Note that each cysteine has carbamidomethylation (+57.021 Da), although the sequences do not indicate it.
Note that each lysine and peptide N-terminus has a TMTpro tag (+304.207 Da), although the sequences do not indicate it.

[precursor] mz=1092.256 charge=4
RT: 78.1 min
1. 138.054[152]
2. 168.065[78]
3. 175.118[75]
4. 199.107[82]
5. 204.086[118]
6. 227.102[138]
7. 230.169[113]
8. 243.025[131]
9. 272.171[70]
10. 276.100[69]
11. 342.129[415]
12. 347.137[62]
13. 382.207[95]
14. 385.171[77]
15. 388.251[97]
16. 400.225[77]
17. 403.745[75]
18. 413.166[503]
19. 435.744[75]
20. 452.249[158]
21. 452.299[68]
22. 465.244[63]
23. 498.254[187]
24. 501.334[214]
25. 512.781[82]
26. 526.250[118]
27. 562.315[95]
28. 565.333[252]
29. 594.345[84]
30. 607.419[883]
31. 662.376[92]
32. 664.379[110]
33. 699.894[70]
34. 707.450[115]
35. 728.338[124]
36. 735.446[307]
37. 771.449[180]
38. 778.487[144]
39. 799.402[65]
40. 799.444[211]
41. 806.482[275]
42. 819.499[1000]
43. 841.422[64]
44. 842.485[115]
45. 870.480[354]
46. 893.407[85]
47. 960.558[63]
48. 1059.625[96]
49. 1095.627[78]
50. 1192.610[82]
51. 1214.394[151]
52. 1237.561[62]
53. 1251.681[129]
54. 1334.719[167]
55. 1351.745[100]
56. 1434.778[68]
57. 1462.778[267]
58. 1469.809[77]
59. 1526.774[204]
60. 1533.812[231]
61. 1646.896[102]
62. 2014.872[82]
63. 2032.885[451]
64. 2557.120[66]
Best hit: M[Oxidation]LPHAPGVQM[Oxidation]QAIPEDAIPEES[Phospho]GDEDEEDPDKR, probability 90%
Modifications: oxidation on M1, oxidation on M10 and phosphorylation on S22; Theoretical neutral mass: 4364.9951 Da; Share of listed intensity explained: 73%; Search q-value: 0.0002; From protein: Histone deacetylase 1 (Hdac1, O09106); Taxon: Mus musculus; Measured neutral mass: 4364.995 Da; Order taken from the database: P3-H4, P6-G7, M10-Q11, I13-D26, E27-D29, P30-D31
Peak assignments:
1. 138.054[152] [n/a]
2. 168.065[78] [n/a]
3. 175.118[75] [y1]
4. 199.107[82] [internal PE-CO]
5. 204.086[118] [n/a]
6. 227.102[138] [internal PE]
7. 230.169[113] [n/a]
8. 243.025[131] [n/a]
9. 272.171[70] [n/a]
10. 276.100[69] [internal QM[Oxidation]]
11. 342.129[415] [internal PED]
12. 347.137[62] [internal M[Oxidation]QA]
13. 382.207[95] [internal PGVQ]
14. 385.171[77] [n/a]
15. 388.251[97] [n/a]
16. 400.225[77] [b4²⁺]
17. 403.745[75] [n/a]
18. 413.166[503] [internal PEDA]
19. 435.744[75] [b5²⁺]
20. 452.249[158] [b1]
21. 452.299[68] [n/a]
22. 465.244[63] [n/a]
23. 498.254[187] [n/a]
24. 501.334[214] [b2-CH4SO]
25. 512.781[82] [b7²⁺]
26. 526.250[118] [internal PEDAI]
27. 562.315[95] [b8²⁺]
28. 565.333[252] [b2]
29. 594.345[84] [n/a]
30. 607.419[883] [y2]
31. 662.376[92] [n/a]
32. 664.379[110] [n/a]
33. 699.894[70] [n/a]
34. 707.450[115] [n/a]
35. 728.338[124] [n/a]
36. 735.446[307] [b4-CH4SO]
37. 771.449[180] [a4]
38. 778.487[144] [n/a]
39. 799.402[65] [b12²⁺]
40. 799.444[211] [b4]
41. 806.482[275] [b5-CH4SO]
42. 819.499[1000] [y4]
43. 841.422[64] [n/a]
44. 842.485[115] [a5]
45. 870.480[354] [b5]
46. 893.407[85] [n/a]
47. 960.558[63] [b7-CH4SO]
48. 1059.625[96] [b8-CH4SO]
49. 1095.627[78] [n/a]
50. 1192.610[82] [y7]
51. 1214.394[151] [n/a]
52. 1237.561[62] [n/a]
53. 1251.681[129] [b9]
54. 1334.719[167] [b10-CH4SO]
55. 1351.745[100] [n/a]
56. 1434.778[68] [n/a]
57. 1462.778[267] [b11-CH4SO]
58. 1469.809[77] [n/a]
59. 1526.774[204] [b11]
60. 1533.812[231] [b12-CH4SO]
61. 1646.896[102] [b13-CH4SO]
62. 2014.872[82] [n/a]
63. 2032.885[451] [y15-H3PO4]
64. 2557.120[66] [n/a]

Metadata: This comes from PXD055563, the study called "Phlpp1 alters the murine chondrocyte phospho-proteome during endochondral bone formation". The material is from Mus musculus. Sample details: material: chondrocytes; extract: phosphopeptide enriched (Fe-NTA); fraction: 01. The peptides result from digestion with trypsin. Spectrometer: Orbitrap Fusion Lumos.